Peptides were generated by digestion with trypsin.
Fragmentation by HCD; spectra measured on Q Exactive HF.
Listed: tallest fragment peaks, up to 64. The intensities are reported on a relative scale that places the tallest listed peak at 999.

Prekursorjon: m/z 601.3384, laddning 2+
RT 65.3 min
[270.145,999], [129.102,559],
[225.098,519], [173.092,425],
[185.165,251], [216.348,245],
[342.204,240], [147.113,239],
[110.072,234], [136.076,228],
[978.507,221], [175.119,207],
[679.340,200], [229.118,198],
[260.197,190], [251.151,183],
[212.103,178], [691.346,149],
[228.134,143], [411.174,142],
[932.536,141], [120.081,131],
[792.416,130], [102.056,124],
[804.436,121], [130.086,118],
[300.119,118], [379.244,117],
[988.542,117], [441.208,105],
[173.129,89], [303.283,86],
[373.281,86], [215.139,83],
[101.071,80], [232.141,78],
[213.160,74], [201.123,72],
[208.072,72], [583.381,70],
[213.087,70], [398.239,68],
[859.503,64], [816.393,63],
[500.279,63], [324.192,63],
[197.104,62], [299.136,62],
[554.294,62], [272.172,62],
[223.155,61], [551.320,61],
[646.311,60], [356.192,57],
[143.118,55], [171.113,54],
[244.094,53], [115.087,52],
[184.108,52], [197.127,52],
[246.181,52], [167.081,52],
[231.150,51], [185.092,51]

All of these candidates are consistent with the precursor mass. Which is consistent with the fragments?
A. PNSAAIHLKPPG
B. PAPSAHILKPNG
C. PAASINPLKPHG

Candidate A, PNSAAIHLKPPG. Totals of matched b and y ions: 10 for A, 0 for B and 2 for C.

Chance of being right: 99%
Interpreted peaks:
173.092 y2
270.145 y3
398.239 y4
212.103 b2
299.136 b3
441.208 b5
554.294 b6
691.346 b7
804.436 b8
932.536 b9
184.108 a2
379.244 internal HLK
110.072 imm H